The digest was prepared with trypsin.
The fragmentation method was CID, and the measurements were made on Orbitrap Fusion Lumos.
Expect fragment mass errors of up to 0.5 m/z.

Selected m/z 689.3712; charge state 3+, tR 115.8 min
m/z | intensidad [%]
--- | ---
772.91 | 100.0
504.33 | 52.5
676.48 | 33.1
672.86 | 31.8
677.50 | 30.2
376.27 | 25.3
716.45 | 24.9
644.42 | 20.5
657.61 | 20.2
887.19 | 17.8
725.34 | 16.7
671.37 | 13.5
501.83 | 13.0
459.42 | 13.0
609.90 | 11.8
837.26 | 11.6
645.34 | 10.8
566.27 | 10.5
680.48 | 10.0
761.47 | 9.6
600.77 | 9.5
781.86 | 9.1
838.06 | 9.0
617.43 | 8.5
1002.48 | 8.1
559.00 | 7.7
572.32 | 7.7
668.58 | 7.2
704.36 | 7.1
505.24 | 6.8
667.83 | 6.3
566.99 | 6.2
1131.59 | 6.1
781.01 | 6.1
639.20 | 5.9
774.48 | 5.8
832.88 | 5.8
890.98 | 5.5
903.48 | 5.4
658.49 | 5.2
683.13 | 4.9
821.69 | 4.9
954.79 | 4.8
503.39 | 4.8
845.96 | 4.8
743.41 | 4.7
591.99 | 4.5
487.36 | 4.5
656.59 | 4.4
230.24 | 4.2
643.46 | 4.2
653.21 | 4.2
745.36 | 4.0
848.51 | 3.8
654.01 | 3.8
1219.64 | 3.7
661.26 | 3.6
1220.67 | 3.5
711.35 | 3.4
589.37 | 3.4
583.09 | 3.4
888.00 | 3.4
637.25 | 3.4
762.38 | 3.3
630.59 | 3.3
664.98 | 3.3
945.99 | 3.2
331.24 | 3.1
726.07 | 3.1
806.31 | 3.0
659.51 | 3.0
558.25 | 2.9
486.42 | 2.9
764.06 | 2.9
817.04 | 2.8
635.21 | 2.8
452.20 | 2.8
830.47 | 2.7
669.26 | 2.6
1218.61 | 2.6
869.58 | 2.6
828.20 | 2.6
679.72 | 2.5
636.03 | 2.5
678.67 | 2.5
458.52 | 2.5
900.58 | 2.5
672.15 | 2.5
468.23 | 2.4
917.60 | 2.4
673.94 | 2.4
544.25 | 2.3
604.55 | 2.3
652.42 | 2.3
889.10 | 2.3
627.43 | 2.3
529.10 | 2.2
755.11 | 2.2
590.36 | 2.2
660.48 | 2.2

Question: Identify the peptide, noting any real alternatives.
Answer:
1) (+229.16)-SVTGAEEVESSGSLQK(+229.16) (confidence 99%)

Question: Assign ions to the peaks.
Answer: y1 +K(+229.16) at 376.27, y2 +Q at 504.33, y3 +L at 617.43, y4 +S at 704.36, y5 +G at 761.47, y6 +S at 848.51, y11 2+ at 711.35, b6 at 774.48, b7 +E at 903.48, b8 +V at 1002.48, b8 2+ at 501.83, b9 +E at 1131.59, b9 2+ at 566.27, b10 +S at 1218.61, b10 2+ at 609.90, b13 2+ +SGS at 725.34, b14 2+ +L at 781.86, y6-H2O at 830.47, b10-H2O 2+ at 600.77, b11-H2O 2+ at 644.42, b12-H2O 2+ at 672.86, b13-H2O 2+ at 716.45, b14-H2O 2+ at 772.91, y2 13C at 505.24, y5 13C at 762.38

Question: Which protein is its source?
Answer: Calpain-2 catalytic subunit (Capn2, Q07009), residues 265 to 280.